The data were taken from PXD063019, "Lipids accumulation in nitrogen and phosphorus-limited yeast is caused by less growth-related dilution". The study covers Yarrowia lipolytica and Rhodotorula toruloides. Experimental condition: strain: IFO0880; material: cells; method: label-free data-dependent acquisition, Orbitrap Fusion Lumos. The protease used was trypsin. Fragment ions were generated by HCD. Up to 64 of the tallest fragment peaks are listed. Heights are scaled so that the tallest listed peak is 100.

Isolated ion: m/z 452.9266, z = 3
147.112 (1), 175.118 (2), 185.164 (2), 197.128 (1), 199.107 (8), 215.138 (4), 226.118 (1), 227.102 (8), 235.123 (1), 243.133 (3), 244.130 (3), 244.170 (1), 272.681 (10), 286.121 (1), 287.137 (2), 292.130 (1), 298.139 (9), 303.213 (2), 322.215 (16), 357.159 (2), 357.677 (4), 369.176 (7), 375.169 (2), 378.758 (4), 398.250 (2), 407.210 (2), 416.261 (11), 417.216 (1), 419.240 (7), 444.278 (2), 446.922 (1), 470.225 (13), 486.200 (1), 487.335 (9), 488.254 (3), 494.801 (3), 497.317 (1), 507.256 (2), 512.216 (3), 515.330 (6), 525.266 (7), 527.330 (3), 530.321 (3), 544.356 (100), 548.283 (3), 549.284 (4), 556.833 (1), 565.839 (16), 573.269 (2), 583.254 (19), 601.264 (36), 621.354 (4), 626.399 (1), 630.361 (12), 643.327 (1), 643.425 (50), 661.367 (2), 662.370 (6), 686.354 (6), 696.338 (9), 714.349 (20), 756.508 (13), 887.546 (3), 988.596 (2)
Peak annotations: y1 +K = 147.112, y2 +R = 303.213, y4 +AL = 487.335, y4++ = 244.170, y5 +G = 544.356, y5++ = 272.681, y6 +V = 643.425, y6++ = 322.215, y7 +L = 756.508, y7++ = 378.758, y8 +M = 887.546, y8++ = 444.278, y9 +T = 988.596, y9++ = 494.801, y10++ +A = 530.321, y11++ +A = 565.839, y12++ +E = 630.361, b2 +PE = 227.102, b3 +A = 298.139, b4 +A = 369.176, b5 +T = 470.225, b6 +M = 601.264, b7 +L = 714.349, y5-NH3 = 527.330, y6-NH3 = 626.399, y11-H2O++ = 556.833, y12-H2O++ = 621.354, b6-H2O = 583.254, b7-H2O = 696.338, a2 = 199.107, a6 = 573.269, a7 = 686.354, precursor-H2O+++ = 446.922, int. AAT-H2O = 226.118, int. AAT = 244.130, int. AATM = 375.169, int. GALR = 398.250, int. ATML = 417.216
Best match: PEAATMLVGALRK (almost certain, 99%)
Modifications: none; Chemical formula: C59H105N17O17S; Calculated monoisotopic mass: 1355.7595 Da; Mass error: -1.1 ppm; Matched intensity: 83%; Bonds covered: 11 of 12; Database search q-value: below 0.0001; Residues the ladder does not order: A10-L11